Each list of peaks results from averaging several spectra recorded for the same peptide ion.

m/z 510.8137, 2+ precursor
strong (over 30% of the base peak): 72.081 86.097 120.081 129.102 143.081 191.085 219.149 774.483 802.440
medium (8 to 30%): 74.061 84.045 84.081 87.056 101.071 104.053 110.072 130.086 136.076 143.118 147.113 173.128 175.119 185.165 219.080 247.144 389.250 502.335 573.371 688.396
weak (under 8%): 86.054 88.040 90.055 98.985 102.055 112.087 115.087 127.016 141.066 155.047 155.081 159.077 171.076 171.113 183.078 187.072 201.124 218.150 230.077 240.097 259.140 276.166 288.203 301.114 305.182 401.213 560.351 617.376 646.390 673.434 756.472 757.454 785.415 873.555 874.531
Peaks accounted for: 147.11 [y1 +K], 218.15 [y2 +A], 305.18 [y3 +S], 560.35 [y5 +RV], 673.43 [y6 +L], 774.48 [y7 +T], 873.56 [y8 +V], 247.14 [b2 +FV], 617.38 [b5 +TLR], 129.10 [y1-H2O], 130.09 [y1-NH3], 201.12 [y2-NH3], 756.47 [y7-H2O], 757.45 [y7-NH3], 219.15 [a2], 141.07 [int SA-H2O], 159.08 [int SA], 72.08 [V immonium], 74.06 [T immonium], 84.08 [K-NH3 immonium], 86.10 [L/I immonium], 112.09 [R-NH3 immonium], 120.08 [F immonium]
Possible peptides: {"FVTLRVSAK": "99%"}
PTMs: none
Molecular formula: C47H81N13O12
Monoisotopic mass: 1019.6128 Da
Matched intensity: 55%
Bond coverage: 8 of 8
Protein match: Large ribosomal subunit protein bL28 (rpmB, P0A7M2)
Protein's organism: Escherichia coli

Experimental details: Sample source (organism): Escherichia coli. Ions fragmented via HCD.